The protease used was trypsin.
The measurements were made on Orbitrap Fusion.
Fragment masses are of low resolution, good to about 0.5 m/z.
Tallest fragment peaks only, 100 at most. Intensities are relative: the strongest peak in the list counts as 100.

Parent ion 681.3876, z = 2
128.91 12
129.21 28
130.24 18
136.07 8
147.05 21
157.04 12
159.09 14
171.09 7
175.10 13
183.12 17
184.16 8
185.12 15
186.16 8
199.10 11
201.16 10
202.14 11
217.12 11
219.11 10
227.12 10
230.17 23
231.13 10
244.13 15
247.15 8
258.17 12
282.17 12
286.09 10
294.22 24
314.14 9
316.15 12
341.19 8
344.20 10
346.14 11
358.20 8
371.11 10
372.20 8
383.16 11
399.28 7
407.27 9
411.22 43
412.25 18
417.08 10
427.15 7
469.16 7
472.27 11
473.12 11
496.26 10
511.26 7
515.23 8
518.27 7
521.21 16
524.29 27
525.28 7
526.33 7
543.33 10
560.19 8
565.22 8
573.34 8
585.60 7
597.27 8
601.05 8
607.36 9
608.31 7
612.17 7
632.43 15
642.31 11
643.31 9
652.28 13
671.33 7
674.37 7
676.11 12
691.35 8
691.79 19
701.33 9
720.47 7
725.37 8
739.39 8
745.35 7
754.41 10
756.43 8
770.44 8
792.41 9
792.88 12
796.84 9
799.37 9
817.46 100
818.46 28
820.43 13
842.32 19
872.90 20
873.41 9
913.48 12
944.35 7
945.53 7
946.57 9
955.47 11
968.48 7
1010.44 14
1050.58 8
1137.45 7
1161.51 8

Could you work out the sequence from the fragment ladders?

The precursor at m/z 681.3876, charge 2+, has a neutral mass of 1360.761 Da.

y-ion series, C-terminus onward, starting at 19.018 (water plus a proton):
y1 147.05: +128.03 = K/Q
y2 294.22: +147.17 = F
y3 407.27: +113.05 = L/I
y5 607.36: +200.09 = a gap that may be A + E, or L/I + S, or T + V (this step gives no order)
y6 720.47: +113.11 = L/I
y7 817.46: +96.99 = P
y8 945.53: +128.07 = K/Q
y10 1161.51: +215.98 = a gap that may be D + T, or E + S (this step gives no order)
Delta mass, final y ion to intact peptide (MH+): 200.26 = a gap that may be A + E, or L/I + S, or T + V (this step gives no order)

Start at 1.007 (a proton) and follow the b series from the N-terminus:
b2 201.16: +200.15 = a gap that may be A + E, or L/I + S, or T + V (this step gives no order)
b3 316.15: +114.99 = D
b4 417.08: +100.93 = T
b6 642.31: +225.23 = a gap that may be K/Q + P (this step gives no order)
b 955.47: +313.16 = an unassigned stretch
Difference between MH+ less water and the last b ion: 388.29 = an unassigned stretch

From these steps alone: {200.15}DT(K/Q)PL{200.09}LF(K/Q). Read L as L or I.

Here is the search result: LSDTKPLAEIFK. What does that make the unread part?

200.15: LS, 200.116 by calculation
200.09: AE, 200.080 by calculation
The whole peptide comes to 1360.760 Da, against 1360.761 measured.

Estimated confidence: firm
Fragment assignments: 147.05 y1; 183.12 b2-H2O; 201.16 b2; 294.22 y2; 316.15 b3; 399.28 b4-H2O; 407.27 y3; 417.08 b4; 518.27 y4-H2O; 607.36 y5; 642.31 b6; 720.47 y6; 817.46 y7; 818.46 y7 13C; 945.53 y8; 955.47 b9; 1050.58 b10-H2O; 1161.51 y10